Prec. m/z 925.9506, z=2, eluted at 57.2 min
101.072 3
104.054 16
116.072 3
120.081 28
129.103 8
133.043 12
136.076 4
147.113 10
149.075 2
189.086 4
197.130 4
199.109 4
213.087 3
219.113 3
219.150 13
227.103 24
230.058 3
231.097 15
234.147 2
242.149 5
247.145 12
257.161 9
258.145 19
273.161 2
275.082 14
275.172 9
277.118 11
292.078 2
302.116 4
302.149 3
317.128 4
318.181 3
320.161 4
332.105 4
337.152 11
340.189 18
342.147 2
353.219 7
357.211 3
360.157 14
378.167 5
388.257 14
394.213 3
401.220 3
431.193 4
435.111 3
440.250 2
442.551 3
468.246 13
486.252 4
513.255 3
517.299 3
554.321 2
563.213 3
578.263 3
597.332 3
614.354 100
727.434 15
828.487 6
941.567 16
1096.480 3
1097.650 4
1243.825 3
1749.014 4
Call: STMC(+57.02)NC(+57.02)GVLTIPELQK (prob. 0.99)
Theoretical neutral mass: 1849.8736 Da
Intensity explained: 64%
Backbone bonds with an ion: 10 of 15
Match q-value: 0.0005
Source protein: Inosine-5'-monophosphate dehydrogenase (HMPREF9195_00838, A0AA87TFB7)
Order not shown by the fragments: S1-T2, M3-C6, G7-V8
Assigned peaks: 614.354 -> y5, 227.103 -> int(PE), 258.145 -> y2-NH3, 340.189 -> int(IPE), 104.054 -> imm M, 941.567 -> y8, 727.434 -> y6, 275.082 -> int(C(+57.02)N), 388.257 -> y3, 468.246 -> int(PELQ), 133.043 -> imm C(cam), 147.113 -> y1, 275.172 -> y2, 257.161 -> y2-H2O, 129.103 -> y1-H2O, 828.487 -> y7, 242.149 -> int(LQ), 189.086 -> b2, 1097.650 -> y10, 302.116 -> b3-H2O, 199.109 -> int(PE-CO), 332.105 -> int(NC(+57.02)G), 317.128 -> int(C(+57.02)GV), 597.332 -> y5-NH3, 435.111 -> int(C(+57.02)NC(+57.02)), 517.299 -> y4, 101.072 -> imm Q, 292.078 -> int(MC(+57.02))

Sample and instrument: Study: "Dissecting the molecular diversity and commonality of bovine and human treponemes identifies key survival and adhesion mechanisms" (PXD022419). Recorded for this sample: organism: Treponema sp. T19; material: cell pellet. The peptides result from digestion with trypsin. The instrument was Q Exactive.